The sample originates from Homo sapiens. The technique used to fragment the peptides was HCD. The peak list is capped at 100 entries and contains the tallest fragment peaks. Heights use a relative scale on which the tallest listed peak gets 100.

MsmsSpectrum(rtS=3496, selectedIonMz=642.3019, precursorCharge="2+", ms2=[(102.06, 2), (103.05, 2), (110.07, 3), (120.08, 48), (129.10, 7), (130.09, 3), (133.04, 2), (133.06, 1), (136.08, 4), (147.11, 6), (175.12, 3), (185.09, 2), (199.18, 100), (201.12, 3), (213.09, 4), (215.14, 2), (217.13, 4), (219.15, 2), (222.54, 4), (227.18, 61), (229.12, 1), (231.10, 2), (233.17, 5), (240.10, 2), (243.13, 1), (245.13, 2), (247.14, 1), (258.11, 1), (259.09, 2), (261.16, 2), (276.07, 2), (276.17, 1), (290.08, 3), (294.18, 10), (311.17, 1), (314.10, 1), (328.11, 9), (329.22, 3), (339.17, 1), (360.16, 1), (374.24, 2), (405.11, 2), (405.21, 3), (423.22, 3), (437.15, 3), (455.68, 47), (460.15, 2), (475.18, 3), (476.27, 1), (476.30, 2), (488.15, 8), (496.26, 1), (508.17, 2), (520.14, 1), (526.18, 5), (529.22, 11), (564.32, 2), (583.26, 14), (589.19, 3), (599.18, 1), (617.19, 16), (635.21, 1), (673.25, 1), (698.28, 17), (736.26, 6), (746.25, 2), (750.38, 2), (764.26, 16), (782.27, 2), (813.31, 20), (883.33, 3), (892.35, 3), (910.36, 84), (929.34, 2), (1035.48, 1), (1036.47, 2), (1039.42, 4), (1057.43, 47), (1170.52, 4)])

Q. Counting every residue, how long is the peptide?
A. Number of residues: 10.

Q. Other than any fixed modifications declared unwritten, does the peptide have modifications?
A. Yes, as follows: carbamidomethylation on C7.

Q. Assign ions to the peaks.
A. y1 147.11 | y2 294.18 | y3 423.22 | y4 583.26 | y5 698.28 | y6 813.31 | y7 910.36 | y7++ 455.68 | y8 1057.43 | y8++ 529.22 | y9 1170.52 | b2 227.18 | b3 374.24 | y1-H2O 129.10 | y1-NH3 130.09 | y2-H2O 276.17 | y3-H2O 405.21 | y7-H2O 892.35 | y8-H2O 1039.42 | a2 199.18 | internal-PD-CO 185.09 | internal-PD 213.09 | internal-FP-CO 217.13 | internal-IF-CO 233.17 | internal-FP 245.13 | internal-IF 261.16 | internal-DC[Carbamidomethyl] 276.07 | internal-C[Carbamidomethyl]E 290.08 | internal-PDD 328.11 | internal-FPD 360.16 | internal-DC[Carbamidomethyl]E 405.11 | internal-C[Carbamidomethyl]EF 437.15 | internal-FPDD 475.18 | internal-PDDC[Carbamidomethyl] 488.15 | internal-DDC[Carbamidomethyl]E 520.14 | internal-PDDC[Carbamidomethyl]E 617.19 | internal-PDDC[Carbamidomethyl]EF 764.26 | imm(E) 102.06 | imm(F) 120.08 | imm(C(cam)) 133.04

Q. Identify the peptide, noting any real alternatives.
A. IIFPDDC[Carbamidomethyl]EFK [99%]

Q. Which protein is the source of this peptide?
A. Proteasomal ubiquitin receptor ADRM1 (ADRM1, Q16186), residues 74 to 83.

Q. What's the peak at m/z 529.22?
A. Peak m/z 529.22 -> y8++: the last 8 residues (FPDDCEFK), charge 2+.